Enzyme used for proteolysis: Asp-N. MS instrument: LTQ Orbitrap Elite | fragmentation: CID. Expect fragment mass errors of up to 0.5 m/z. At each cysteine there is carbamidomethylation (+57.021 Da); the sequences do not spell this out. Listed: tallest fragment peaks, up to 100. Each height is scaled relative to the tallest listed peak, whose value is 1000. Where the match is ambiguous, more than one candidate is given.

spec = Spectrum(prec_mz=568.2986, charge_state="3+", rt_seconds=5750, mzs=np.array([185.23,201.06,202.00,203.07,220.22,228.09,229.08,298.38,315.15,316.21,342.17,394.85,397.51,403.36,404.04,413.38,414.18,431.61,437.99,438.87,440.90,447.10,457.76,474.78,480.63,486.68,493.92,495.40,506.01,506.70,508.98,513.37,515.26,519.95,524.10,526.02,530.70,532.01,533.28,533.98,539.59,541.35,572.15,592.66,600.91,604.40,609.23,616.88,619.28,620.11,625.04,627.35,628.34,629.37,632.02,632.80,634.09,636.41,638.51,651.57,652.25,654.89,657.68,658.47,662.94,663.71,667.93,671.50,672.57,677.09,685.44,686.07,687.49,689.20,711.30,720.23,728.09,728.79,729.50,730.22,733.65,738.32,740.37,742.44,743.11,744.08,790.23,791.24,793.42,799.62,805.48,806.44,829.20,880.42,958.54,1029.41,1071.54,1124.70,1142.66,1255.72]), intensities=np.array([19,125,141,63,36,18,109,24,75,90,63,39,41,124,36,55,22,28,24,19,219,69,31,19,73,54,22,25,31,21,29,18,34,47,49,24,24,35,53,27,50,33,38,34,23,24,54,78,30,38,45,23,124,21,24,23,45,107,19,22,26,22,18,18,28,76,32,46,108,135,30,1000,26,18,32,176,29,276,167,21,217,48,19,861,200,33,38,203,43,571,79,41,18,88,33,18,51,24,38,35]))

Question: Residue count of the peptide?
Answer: 15 amino acid residues.

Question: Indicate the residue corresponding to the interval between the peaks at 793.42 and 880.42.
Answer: The gap amounts to 87.00; the matching residue is serine (S) at residue mass 87.03.

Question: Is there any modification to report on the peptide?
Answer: None to report.

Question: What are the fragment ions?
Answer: y2 +NS at 220.22 | b2 +DI at 229.08 | b3 +L at 342.17 | b4 +A at 413.38 | b5 +K at 541.35 | b7 +DH at 793.42 | b8 +S at 880.42 | b8^2 at 440.90 | b10 +PF at 1124.70 | b11^2 +F at 636.41 | b12^2 +V at 686.07 | b13^2 +L at 742.44 | b14^2 +N at 799.62 | y2-H2O at 202.00 | y3-H2O at 315.15 | y3-NH3 at 316.21 | y7-H2O^2 at 403.36 | y12-H2O^2 at 672.57 | y13-H2O^2 at 728.79 | b12-H2O^2 at 677.09 | b13-H2O^2 at 733.65 | b14-NH3^2 at 791.24 | a2 at 201.06

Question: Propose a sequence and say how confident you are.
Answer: DILAKDHSPFFVLNS [0.99]